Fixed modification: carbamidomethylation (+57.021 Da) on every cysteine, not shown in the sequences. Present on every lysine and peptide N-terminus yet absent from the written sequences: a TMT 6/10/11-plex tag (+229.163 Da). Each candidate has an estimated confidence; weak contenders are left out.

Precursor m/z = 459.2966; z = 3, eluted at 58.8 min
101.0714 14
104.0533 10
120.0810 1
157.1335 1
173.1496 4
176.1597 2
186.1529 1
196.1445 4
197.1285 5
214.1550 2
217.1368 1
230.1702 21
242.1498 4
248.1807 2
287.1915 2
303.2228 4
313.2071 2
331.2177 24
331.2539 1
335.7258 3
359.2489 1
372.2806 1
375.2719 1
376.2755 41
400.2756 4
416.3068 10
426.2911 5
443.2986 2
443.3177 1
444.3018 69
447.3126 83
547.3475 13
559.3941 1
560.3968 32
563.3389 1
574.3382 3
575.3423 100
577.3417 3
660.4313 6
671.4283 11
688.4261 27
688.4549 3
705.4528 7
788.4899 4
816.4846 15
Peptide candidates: {"TLMLQIAK": "near certain"}
Mods: only the fixed ones
Theoretical neutral mass: 1374.8674 Da
Backbone bonds with an ion: 7 of 7
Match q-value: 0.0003
Source protein: Troponin I, cardiac muscle (Tnni3, P48787)
Location: 52-59
Protein's organism: Mus musculus
Measured neutral mass: 1374.868 Da
Assigned peaks:
m/z 101.0714: Q immonium
m/z 104.0533: M immonium
m/z 214.1550: internal-LQ-CO
m/z 230.1702: whole tag
m/z 242.1498: internal-LQ
m/z 303.2228: a1
m/z 331.2177: b1
m/z 359.2489: y1-NH3
m/z 376.2755: y1
m/z 416.3068: a2
m/z 426.2911: b2-H2O
m/z 444.3018: b2
m/z 447.3126: y2
m/z 547.3475: a3
m/z 560.3968: y3
m/z 575.3423: b3
m/z 660.4313: a4
m/z 671.4283: y4-NH3
m/z 688.4261: b4
m/z 688.4549: y4
m/z 788.4899: a5
m/z 816.4846: b5

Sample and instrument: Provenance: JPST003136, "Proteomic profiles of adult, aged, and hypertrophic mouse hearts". Sample origin: Mus musculus. Recorded for this sample: strain: C57BL/6J; material: heart left ventricle. Digestion: trypsin. Instrument: Q Exactive (fragmentation by HCD).